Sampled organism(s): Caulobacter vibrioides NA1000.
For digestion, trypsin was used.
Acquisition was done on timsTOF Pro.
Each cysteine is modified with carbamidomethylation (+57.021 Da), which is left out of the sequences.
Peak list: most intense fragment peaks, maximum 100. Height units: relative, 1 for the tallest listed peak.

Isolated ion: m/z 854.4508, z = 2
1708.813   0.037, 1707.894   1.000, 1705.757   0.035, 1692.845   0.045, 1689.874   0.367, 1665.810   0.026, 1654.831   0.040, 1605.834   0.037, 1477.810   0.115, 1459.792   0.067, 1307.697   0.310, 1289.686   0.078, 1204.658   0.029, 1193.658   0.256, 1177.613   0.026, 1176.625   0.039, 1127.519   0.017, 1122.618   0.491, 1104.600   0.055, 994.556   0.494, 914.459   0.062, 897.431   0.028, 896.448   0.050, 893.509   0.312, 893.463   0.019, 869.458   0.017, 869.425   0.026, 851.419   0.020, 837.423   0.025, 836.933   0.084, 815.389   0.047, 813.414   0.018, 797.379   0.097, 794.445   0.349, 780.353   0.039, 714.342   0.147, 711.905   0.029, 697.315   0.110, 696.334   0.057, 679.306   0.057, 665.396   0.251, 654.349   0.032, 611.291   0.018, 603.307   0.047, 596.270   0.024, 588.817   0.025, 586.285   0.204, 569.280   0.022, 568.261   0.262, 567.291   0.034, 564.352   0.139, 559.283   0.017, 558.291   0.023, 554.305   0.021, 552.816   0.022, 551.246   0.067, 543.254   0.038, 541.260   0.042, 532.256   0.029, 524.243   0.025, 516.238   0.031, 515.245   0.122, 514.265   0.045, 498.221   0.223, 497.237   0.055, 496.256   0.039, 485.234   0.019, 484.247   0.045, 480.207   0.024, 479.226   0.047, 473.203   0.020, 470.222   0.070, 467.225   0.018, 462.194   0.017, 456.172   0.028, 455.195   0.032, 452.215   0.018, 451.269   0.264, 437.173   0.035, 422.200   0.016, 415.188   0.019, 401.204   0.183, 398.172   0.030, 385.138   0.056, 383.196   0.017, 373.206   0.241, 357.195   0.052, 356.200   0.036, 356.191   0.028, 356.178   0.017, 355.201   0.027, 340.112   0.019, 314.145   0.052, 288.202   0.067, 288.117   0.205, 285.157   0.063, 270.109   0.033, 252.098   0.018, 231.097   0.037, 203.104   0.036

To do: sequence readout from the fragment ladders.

The precursor sits at m/z 854.4508 with charge 2+, so the neutral mass is 1706.887 Da.

y ladder as read from the C-terminus, with water plus a proton (19.018) as the base:
y2 288.202: +269.184 = possibly L/I + R
y3 451.269: +163.067 = Y
y4 564.352: +113.083 = L/I
y5 665.396: +101.044 = T
y6 794.445: +129.049 = E
y7 893.509: +99.064 = V
y8 994.556: +101.047 = T
y9 1122.618: +128.062 = Q
y10 1193.658: +71.040 = A
y11 1307.697: +114.039 = N
y13 1477.810: +170.113 = possibly A + V, or G + L/I
Taking the last y ion from MH+ leaves 230.08 = possibly E + T

b ladder, read from the N-terminal end, beginning with a proton (1.007):
b2 231.097: +230.090 = possibly E + T, or M + V
b3 288.117: +57.020 = G
b4 401.204: +113.087 = L/I
b5 515.245: +114.041 = N
b6 586.285: +71.040 = A
b7 714.342: +128.057 = Q
b8 815.389: +101.047 = T
b9 914.459: +99.070 = V

These steps get as far as <gap 230.090>GLNAQTVETLY<gap 269.184>, leaving the gaps open. Leu and Ile weigh the same, so both are written L.

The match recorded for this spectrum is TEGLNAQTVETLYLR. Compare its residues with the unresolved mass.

230.090 Da is TE, whose residues add up to 230.090.
269.184 Da is LR, whose residues add up to 269.185.
Peptide mass: 1706.884 Da (calculated).

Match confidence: very high, 99%
Fragment matches:
a2	203.10
b2	231.10
b3-H2O	270.11
int. GLN	285.16
b3	288.12
y2	288.20
int. NAQ	314.15
int. GLNA	356.19
a4	373.21
b4-H2O	383.20
b4	401.20
y3	451.27
b5-H2O	497.24
b5-NH3	498.22
b5	515.25
y9-H2O(2+)	552.82
a6	558.29
y4	564.35
b6	586.29
y10-NH3(2+)	588.82
y11(2+)	654.35
y5	665.40
b7-H2O	696.33
b7-NH3	697.32
b7	714.34
y6	794.45
b8-H2O	797.38
b8	815.39
y7	893.51
b9-H2O	896.45
b9-NH3	897.43
b9	914.46
y8	994.56
y9-H2O	1104.60
y9	1122.62
b11-NH3	1127.52
y10-NH3	1176.63
y10	1193.66
y11-H2O	1289.69
y11	1307.70
y13-H2O	1459.79
y13	1477.81
precursor	1707.89